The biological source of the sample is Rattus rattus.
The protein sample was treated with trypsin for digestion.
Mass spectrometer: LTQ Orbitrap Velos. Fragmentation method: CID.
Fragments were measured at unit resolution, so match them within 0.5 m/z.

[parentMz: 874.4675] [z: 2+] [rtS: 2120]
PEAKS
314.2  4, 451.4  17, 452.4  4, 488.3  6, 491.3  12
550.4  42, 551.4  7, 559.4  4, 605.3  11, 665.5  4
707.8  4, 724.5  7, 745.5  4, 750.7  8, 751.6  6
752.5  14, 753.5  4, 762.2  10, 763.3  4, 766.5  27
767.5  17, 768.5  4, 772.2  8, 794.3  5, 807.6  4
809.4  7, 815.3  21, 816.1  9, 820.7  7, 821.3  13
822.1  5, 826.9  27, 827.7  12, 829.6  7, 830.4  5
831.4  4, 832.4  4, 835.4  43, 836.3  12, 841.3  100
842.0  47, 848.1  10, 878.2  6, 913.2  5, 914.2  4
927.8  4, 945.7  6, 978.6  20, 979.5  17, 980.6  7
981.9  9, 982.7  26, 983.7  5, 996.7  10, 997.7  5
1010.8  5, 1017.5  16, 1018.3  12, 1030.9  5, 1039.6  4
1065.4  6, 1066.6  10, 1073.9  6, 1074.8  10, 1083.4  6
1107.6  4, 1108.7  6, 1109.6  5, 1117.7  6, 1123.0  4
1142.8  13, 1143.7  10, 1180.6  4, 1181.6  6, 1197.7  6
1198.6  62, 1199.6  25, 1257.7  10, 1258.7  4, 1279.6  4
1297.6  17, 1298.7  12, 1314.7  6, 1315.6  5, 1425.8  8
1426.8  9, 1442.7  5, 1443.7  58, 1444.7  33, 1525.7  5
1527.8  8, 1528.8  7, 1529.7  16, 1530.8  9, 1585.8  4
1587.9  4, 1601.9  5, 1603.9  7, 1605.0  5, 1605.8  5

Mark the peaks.
1198.6: b8, 835.4: b5-H2O, 550.4: y2, 766.5: y4, 1199.6: b8 iso1, 978.6: y6-H2O, 1297.6: b9, 451.4: y1, 767.5: y4 iso1, 752.5: b4, 836.3: b5-H2O iso1, 491.3: b2, 1298.7: b9 iso1, 605.3: b3, 996.7: y6, 1066.6: b7-NH3, 1257.7: y8, 551.4: y2 iso1, 1181.6: b8-NH3, 1083.4: b7, 997.7: y6 iso1, 1258.7: y8 iso1, 665.5: y3, 753.5: b4 iso1, 1279.6: b9-H2O, 1180.6: b8-H2O, 452.4: y1 iso1

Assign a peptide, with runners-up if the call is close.
1. (itraq8)-GENFTETDVK(itraq8) - confident, 99%

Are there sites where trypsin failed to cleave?
There are none.

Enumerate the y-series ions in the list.
y1, y2, y3, y4, y6 and y8.

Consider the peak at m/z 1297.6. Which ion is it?
m/z 1297.6: b9, the first 9 residues (GENFTETDV), charge 1+.